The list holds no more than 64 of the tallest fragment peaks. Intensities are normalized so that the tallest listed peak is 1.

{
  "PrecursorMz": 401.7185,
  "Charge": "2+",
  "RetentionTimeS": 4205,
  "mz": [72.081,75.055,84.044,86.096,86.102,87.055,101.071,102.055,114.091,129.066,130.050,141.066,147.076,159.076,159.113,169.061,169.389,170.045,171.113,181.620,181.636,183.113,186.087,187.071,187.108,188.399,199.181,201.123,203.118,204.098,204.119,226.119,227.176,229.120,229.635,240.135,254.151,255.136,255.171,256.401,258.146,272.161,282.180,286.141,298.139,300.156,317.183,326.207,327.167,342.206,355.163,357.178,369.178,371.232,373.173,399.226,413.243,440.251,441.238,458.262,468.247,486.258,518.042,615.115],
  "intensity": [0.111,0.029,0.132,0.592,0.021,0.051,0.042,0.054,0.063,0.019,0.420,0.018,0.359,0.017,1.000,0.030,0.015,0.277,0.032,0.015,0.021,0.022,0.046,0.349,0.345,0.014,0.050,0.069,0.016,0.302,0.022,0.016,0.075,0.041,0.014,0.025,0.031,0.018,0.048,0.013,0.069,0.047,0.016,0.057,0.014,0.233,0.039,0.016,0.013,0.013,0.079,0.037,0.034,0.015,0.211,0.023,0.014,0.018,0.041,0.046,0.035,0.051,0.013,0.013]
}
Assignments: y1 +Q 147.08, y2 +G 204.10, y3 +L 317.18, b2 +SV 187.11, b3 +A 258.15, b4 +D 373.17, b5 +I 486.26, y1-H2O 129.07, y1-NH3 130.05, y2-H2O 186.09, y2-NH3 187.07, y3-NH3 300.16, y4-NH3 413.24, b3-H2O 240.14, b4-H2O 355.16, b5-H2O 468.25, a2 159.11, a5 458.26, internal-VA 171.11, internal-IL-CO 199.18, internal-DI-CO 201.12, internal-IL 227.18, internal-DI 229.12, internal-VAD 286.14, internal-VADI 399.23, V immonium 72.08, Q-NH3 immonium 84.04, L/I immonium 86.10, Q immonium 101.07
Rank 1: SVADILGQ
Confidence in the match: very high
Runners-up: none
Theoretical neutral mass: 801.4232 Da
Residues the ladder does not order: S1-V2

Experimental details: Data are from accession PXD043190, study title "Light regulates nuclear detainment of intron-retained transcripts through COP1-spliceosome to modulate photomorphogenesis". Biological source: Arabidopsis thaliana. Recorded for this sample: genotype: DCS3 overexpression (HA tag); treatment: immunoprecipitation bait DCS3 (HA tag). The protease used was trypsin. MS/MS on Orbitrap Fusion, fragmentation by HCD.